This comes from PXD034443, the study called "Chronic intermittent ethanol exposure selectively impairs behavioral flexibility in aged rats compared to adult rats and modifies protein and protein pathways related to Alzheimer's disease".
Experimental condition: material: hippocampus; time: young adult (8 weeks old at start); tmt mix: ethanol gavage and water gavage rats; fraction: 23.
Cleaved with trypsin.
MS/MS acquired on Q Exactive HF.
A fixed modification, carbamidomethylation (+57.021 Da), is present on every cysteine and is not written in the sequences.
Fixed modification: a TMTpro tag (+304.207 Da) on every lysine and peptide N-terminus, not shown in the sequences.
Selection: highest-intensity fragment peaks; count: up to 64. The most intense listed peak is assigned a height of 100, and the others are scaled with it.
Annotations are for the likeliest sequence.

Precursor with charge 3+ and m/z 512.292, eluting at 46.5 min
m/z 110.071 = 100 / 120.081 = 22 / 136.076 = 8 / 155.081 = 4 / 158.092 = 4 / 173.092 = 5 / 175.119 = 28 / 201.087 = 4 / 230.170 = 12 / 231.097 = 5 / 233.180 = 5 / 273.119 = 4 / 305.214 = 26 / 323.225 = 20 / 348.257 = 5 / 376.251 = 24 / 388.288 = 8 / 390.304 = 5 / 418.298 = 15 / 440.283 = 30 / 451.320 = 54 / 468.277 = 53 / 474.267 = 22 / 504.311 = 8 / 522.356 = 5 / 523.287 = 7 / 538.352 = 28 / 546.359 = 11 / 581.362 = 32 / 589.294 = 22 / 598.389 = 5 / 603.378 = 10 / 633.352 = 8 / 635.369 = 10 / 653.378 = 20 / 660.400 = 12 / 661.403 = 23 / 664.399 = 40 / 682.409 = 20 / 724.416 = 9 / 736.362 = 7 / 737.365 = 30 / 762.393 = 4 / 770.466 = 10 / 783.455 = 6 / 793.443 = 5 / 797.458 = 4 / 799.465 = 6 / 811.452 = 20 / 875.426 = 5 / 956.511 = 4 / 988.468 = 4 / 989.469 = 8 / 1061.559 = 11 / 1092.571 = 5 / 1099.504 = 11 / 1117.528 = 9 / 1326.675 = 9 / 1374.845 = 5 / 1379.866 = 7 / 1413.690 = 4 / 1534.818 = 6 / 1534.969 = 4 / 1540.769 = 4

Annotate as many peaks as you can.
451.320 y1 +K; 538.352 y2 +S; 653.378 y3 +D; 724.416 y4 +A; 468.277 b1 +Y; 581.362 b2 +I; 682.409 b3 +T; 811.452 b4 +E; 635.369 y3-H2O; 664.399 b3-H2O; 793.443 b4-H2O; 440.283 a1; 783.455 a4; 136.076 immonium Y; 305.214 whole tag

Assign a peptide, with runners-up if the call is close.
1. YITEADSK, probability 0.99
Another precursor seems to contribute: LQGGHFDLADR (3+, m/z 511.61): 175.119 y1; 474.267 y4; 546.359 b2; 589.294 y5; 603.378 b3; 660.400 b4; 736.362 y6; 797.458 b5